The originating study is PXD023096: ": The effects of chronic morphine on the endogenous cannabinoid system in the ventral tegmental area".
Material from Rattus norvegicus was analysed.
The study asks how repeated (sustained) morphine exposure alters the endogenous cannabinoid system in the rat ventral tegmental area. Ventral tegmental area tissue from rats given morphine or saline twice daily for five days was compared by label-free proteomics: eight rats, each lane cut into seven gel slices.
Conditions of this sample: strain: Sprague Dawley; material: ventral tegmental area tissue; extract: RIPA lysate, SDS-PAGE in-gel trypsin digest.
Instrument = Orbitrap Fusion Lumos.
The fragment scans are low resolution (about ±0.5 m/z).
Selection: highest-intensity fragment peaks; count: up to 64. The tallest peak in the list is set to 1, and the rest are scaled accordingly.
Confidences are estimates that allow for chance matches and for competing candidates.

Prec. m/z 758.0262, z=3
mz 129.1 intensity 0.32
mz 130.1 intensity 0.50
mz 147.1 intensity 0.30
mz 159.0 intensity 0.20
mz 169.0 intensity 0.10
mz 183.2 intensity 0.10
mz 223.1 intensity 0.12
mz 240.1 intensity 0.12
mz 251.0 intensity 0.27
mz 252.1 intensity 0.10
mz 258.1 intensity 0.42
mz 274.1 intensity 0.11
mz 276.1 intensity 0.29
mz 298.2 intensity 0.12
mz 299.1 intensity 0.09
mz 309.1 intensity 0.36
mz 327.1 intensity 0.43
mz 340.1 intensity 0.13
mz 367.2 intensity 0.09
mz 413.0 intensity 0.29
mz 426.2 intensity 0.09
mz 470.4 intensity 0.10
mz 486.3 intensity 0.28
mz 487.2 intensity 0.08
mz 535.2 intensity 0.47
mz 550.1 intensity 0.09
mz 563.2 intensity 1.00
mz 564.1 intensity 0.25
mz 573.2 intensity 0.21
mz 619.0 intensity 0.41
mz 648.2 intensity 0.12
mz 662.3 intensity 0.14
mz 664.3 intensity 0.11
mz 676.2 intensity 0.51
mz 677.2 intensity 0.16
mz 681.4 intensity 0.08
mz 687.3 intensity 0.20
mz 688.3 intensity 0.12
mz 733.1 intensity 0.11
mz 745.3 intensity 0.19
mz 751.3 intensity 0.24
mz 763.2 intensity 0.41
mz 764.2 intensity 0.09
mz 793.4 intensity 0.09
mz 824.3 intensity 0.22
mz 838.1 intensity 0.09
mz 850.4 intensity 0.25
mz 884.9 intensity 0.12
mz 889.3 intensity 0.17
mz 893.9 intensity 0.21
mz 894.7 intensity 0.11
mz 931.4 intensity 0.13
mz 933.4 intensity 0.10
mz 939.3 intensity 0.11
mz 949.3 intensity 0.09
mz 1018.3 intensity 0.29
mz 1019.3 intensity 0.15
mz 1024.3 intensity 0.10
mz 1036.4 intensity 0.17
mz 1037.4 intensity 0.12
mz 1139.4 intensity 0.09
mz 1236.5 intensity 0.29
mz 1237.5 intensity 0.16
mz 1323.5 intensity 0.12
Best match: (-nh3)-QSQVHLSWSPAEDHNSPIEK
How sure: 0.99
Calculated mass: 2271.0556 Da; Precursor mass error: +0.5 ppm; Intensity explained: 79%; Cleavages seen: 15 of 19; From protein: Neural cell adhesion molecule L1 (L1cam, Q05695); Residues: 627-646; Species: Rattus norvegicus; Order not shown by the fragments: Q1-Q3, A11-E12, P17-I18
Peak identities: 563.2 is b5+, 676.2 is b6+, 130.1 is y1-NH3+, 535.2 is a5+ or y9++, 327.1 is b3+, 258.1 is y2-H2O+, 619.0 is y11++, 763.2 is b7+, 309.1 is b3-H2O+, 129.1 is y1-H2O+, 147.1 is y1+, 413.0 is y11+++ or y7++, 1018.3 is b9-H2O+, 1236.5 is y11+, 276.1 is y2+, 486.3 is y4+, 564.1 is b5+ M+1, 850.4 is b15++, 824.3 is y7+, 573.2 is y5+, 893.9 is b16++, 159.0 is imm. W, 687.3 is y6+, 745.3 is b7-H2O+, 1036.4 is b9+, 677.2 is b6+ M+1, 1237.5 is y11+ M+1, 1019.3 is b9-H2O+ M+1, 662.3 is y12++, 931.4 is b8-H2O+, 884.9 is b16-H2O++, 1323.5 is y12+, 939.3 is y8+, 933.4 is b17-H2O++, 470.4 is y8++, 949.3 is b8+, 426.2 is b4+, 1139.4 is y10+, 764.2 is b7+ M+1, 793.4 is b14++, 487.2 is y4+ M+1